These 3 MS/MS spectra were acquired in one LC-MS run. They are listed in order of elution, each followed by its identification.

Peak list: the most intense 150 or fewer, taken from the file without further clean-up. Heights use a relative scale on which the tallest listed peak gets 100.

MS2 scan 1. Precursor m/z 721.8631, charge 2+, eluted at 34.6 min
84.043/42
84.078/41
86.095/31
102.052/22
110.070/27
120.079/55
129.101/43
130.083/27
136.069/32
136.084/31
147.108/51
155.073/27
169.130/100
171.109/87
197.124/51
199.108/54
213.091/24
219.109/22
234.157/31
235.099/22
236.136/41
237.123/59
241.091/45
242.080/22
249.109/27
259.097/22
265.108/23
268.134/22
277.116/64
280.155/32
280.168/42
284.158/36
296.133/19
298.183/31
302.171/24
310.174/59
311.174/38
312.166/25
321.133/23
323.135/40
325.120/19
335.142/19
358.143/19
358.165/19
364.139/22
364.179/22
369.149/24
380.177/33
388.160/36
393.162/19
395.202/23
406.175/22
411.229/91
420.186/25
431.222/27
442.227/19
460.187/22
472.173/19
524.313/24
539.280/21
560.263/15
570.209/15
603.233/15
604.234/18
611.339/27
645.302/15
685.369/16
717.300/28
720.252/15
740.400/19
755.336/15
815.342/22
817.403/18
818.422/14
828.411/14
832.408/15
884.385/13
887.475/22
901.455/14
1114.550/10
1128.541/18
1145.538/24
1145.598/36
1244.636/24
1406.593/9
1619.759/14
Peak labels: 411.229 = y3, 171.109 = a2, 310.174 = y2, 120.079 = imm(F), 199.108 = b2, 147.108 = y1, 129.101 = y1-H2O, 84.043 = imm(E-H2O), 280.168 = b3-H2O, 311.174 = int PVN, 86.095 = imm(L/I), 298.183 = b3, 431.222 = int ESIT, 130.083 = y1-NH3, 611.339 = y5, 1145.538 = y10, 1244.636 = y11, 302.171 = int SIT, 524.313 = y4, 395.202 = b4-NH3, 815.342 = b8-NH3, 406.175 = int NGSF, 887.475 = y7, 740.400 = y6, 1128.541 = y10-NH3, 832.408 = b8
Peptide matches:
#1 TPVNGSFESITYK (99%)
Molecular formula: C65H99N15O22 | Intensity explained: 38% | Observed mass: 1441.712 Da

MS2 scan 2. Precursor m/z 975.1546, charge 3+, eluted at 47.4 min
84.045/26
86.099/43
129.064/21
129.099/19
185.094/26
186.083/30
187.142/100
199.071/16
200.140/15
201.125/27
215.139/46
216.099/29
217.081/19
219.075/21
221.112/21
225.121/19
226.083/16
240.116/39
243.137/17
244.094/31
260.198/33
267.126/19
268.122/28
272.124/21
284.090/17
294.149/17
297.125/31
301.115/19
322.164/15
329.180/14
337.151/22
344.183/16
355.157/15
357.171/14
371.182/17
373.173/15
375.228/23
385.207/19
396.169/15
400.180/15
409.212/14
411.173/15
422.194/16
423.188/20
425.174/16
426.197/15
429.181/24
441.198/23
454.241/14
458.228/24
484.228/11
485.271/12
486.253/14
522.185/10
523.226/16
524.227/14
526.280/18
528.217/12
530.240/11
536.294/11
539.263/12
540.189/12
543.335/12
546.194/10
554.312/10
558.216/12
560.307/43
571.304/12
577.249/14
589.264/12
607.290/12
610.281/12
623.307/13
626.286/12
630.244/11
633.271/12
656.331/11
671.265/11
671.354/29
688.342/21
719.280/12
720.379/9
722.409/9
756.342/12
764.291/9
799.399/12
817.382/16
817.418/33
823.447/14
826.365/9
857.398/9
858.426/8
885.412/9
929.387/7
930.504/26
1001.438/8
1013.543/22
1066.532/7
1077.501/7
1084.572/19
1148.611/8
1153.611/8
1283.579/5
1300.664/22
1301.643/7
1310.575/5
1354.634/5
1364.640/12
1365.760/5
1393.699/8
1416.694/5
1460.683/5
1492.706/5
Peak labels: 187.142 = a2, 215.139 = b2, 86.099 = imm(L/I), 560.307 = y5, 260.198 = y2, 817.418 = y7, 671.354 = y6-NH3, 930.504 = y8, 84.045 = imm(E-H2O), 429.181 = int QGQD, 458.228 = b4, 375.228 = y3, 441.198 = b4-NH3, 1013.543 = y9-CH4SO, 688.342 = y6, 301.115 = int GQD, 1084.572 = b10-NH3, 243.137 = y4-H2O++, 344.183 = b3, 329.180 = int NIT, 409.212 = y7++, 486.253 = y4-NH3, 571.304 = b5, 539.263 = y9++, 799.399 = y7-H2O, 485.271 = y4-H2O, 1364.640 = y12, 530.240 = y9-H2O++, 1148.611 = y10, 1077.501 = y9, 1492.706 = y13
Peptide matches:
#1 TIENITTSIQGVSSQSEAM[Oxidation]IEQGQDIK (90%)
Molecular formula: C120H203N33O49S | Intensity explained: 37% | Observed mass: 2922.442 Da

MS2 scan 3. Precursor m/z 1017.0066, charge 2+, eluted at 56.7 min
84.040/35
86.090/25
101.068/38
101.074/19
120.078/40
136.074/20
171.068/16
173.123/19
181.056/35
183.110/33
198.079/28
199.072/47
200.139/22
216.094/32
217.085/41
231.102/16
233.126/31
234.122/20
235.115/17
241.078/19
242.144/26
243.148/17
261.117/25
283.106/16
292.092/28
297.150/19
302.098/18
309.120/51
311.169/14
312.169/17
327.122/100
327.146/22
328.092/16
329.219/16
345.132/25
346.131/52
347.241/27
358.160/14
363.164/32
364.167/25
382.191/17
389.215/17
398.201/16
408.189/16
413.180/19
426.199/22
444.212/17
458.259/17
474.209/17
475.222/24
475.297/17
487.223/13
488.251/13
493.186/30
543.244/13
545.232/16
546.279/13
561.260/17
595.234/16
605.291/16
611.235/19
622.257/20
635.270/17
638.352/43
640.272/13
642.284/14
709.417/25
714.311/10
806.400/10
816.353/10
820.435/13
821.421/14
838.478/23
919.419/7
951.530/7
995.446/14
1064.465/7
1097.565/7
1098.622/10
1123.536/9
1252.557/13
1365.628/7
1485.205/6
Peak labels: 327.122 = b3-H2O, 346.131 = int SEE, 199.072 = b2-H2O, 638.352 = y5, 217.085 = b2, 120.078 = imm(F), 363.164 = int QAY, 347.241 = y3, 345.132 = b3, 709.417 = y6, 426.199 = b4-H2O, 136.074 = imm(Y), 101.074 = imm(Q), 444.212 = b4, 458.259 = y4-NH3, 389.215 = int FIQ, 475.297 = y4, 605.291 = y10-NH3++, 329.219 = y3-H2O, 820.435 = y7-NH3, 1097.565 = y9
Peptide matches:
#1 ESQVFSEEFIQAYQSLK (90%)
Molecular formula: C92H137N21O31 | Intensity explained: 35% | Observed mass: 2031.999 Da

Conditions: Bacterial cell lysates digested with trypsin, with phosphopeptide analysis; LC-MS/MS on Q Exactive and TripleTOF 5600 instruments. Sample details: organism: Helicobacter pylori. Peptides were generated by digestion with trypsin.